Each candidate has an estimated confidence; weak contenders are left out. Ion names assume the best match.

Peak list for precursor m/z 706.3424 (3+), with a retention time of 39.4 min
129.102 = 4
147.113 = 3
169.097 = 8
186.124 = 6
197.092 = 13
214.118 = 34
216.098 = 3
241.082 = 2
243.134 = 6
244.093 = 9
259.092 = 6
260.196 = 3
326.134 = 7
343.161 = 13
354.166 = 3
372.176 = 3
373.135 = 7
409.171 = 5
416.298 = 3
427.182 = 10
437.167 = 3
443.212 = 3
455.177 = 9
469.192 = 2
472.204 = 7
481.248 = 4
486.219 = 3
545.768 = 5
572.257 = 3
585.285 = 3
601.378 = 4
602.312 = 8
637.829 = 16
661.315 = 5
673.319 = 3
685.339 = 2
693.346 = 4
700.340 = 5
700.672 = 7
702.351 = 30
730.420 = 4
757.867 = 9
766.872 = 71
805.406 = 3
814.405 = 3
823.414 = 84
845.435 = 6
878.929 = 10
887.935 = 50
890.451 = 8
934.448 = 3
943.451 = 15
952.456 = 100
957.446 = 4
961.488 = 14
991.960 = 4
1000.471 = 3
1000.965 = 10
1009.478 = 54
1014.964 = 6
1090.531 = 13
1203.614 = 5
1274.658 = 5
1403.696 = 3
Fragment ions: 147.11 = y1; 260.20 = y2; 416.30 = y3; 601.38 = y5; 730.42 = y6; 890.45 = y7; 961.49 = y8; 481.25 = y8++; 1090.53 = y9; 545.77 = y9++; 1203.61 = y10; 602.31 = y10++; 1274.66 = y11; 637.83 = y11++; 1403.70 = y12; 702.35 = y12++; 766.87 = y13++; 823.41 = y14++; 887.94 = y15++; 952.46 = y16++; 1009.48 = y17++; 673.32 = y17+++; 214.12 = b2; 343.16 = b3; 472.20 = b4; 585.29 = b5; 129.10 = y1-H2O; 693.35 = y12-H2O++; 757.87 = y13-H2O++; 814.41 = y14-H2O++; 878.93 = y15-H2O++; 943.45 = y16-H2O++; 1000.47 = y17-H2O++; 1000.97 = y17-NH3++; 197.09 = b2-NH3; 326.13 = b3-NH3; 455.18 = b4-NH3; 186.12 = a2; 700.34 = p-H2O+++; 700.67 = p-NH3+++; 216.10 = internal-NE-CO; 241.08 = internal-EE-H2O; 243.13 = internal-EL; 244.09 = internal-NE; 259.09 = internal-EE; 354.17 = internal-EEL-H2O; 372.18 = internal-EEL; 373.14 = internal-NEE; 443.21 = internal-LEEA; 486.22 = internal-NEEL
Sequence: VNEELEEALEAC[Carbamidomethyl]ENARLK [99%]
Modified residues: carbamidomethylation on C12; Precursor error: -2.5 ppm; Share of listed intensity explained: 92%; Backbone bonds with an ion: 16 of 17; Measured neutral mass: 2116.005 Da; Stretches of unproven order: N14-A15

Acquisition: Recorded for this sample: run type: standard. Precursors were fragmented using HCD. Source: synthetic peptides.